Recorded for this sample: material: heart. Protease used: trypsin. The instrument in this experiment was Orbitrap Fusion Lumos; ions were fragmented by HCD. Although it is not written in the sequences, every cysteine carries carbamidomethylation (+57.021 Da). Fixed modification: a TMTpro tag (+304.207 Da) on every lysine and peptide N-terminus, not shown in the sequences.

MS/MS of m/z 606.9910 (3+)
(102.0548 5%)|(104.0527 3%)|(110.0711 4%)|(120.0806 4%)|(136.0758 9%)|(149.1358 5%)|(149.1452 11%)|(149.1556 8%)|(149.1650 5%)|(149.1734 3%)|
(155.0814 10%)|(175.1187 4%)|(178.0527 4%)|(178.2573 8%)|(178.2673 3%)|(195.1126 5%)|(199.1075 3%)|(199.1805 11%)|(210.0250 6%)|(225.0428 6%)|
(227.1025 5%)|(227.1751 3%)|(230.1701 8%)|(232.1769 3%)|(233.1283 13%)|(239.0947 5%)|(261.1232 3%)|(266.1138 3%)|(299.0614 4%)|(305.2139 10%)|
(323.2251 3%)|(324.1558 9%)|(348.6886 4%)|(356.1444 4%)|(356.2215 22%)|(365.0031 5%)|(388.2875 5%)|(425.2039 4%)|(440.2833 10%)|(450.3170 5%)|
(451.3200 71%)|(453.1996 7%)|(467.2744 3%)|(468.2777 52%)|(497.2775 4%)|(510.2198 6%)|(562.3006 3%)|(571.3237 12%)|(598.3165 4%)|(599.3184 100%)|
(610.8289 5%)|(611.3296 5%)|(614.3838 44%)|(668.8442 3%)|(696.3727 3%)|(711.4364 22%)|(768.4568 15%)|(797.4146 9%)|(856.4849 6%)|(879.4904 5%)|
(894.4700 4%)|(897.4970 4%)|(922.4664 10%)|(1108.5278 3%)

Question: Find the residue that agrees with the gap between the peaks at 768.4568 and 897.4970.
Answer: Spacing 129.0402 -> glutamate (E), residue mass 129.0426.

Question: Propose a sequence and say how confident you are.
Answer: {"YMPPEEGPYK": "99%"}

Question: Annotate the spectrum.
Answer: 102.0548 [imm E] | 104.0527 [imm M] | 136.0758 [imm Y] | 155.0814 [internal GP] | 195.1126 [internal PP] | 199.1075 [internal PE-CO] | 227.1025 [internal PE] | 233.1283 [internal PY-CO] | 261.1232 [internal PY] | 305.2139 [intact tag] | 324.1558 [internal PPE] | 356.1444 [internal PEE] | 356.2215 [y3^2+] | 440.2833 [a1] | 451.3200 [y1] | 453.1996 [internal PPEE] | 468.2777 [b1] | 510.2198 [internal PPEEG] | 562.3006 [y7^2+] | 571.3237 [a2] | 599.3184 [b2] | 610.8289 [y8^2+] | 611.3296 [y8^2+ M+1] | 614.3838 [y2] | 696.3727 [b3] | 711.4364 [y3] | 768.4568 [y4] | 879.4904 [y5-H2O] | 894.4700 [a5] | 897.4970 [y5] | 922.4664 [b5] | 1108.5278 [b7]

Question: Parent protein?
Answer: Filamin-C (Flnc, Q8VHX6), residues 1029 to 1038.